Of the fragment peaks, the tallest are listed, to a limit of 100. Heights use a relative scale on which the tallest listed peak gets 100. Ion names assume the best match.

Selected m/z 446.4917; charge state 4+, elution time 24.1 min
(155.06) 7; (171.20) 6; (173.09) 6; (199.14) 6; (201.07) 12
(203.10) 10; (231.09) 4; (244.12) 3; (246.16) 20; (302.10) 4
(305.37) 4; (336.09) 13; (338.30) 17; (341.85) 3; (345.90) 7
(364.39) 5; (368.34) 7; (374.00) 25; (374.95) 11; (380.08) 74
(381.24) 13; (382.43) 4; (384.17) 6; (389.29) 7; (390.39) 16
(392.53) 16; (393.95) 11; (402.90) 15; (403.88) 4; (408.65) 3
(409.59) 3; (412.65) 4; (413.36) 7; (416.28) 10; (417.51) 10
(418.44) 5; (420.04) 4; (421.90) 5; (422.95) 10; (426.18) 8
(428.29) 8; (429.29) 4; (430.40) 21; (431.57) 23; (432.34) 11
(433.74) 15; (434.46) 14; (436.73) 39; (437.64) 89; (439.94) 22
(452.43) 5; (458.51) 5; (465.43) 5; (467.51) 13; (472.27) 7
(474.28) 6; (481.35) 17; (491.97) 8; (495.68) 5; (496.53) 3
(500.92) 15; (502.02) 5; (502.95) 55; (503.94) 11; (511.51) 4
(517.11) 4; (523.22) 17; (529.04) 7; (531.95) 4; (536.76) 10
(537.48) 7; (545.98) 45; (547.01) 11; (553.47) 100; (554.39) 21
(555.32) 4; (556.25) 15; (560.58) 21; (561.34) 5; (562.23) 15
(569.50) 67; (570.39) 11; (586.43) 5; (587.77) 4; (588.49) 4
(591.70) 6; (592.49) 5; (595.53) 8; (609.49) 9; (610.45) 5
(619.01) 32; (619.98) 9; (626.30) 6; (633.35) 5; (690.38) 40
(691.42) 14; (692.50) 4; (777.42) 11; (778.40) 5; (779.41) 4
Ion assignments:
y6++	338.30
y7++	402.90
y9++	502.95
y15+++	562.23
b2	199.14
b3	336.09
b6	609.49
b7++	390.39
b10-H2O++	545.98
b6 13C	610.45
Best hit: VVHASDK[Acetyl]TVEVKPGM[Oxidation]K (confidence 0.90)
Modifications: acetylation on K7 and oxidation on M15
Elemental formula: C77H131N21O25S
Theoretical neutral mass: 1781.9346 Da
Mass error: +1.7 ppm
Bonds covered: 7 of 15
Protein match: Histone acetyltransferase p300 (EP300, Q09472)
Location: 1325-1340
Protein's organism: Homo sapiens
Observed mass: 1781.938 Da
Residues whose order the peaks leave open: A4-D6, T8-V9, V11-K16

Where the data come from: The digesting enzyme was trypsin. MS/MS on LTQ Orbitrap Elite, fragmentation by CID. MS2 resolution: low (0.5 m/z tolerance).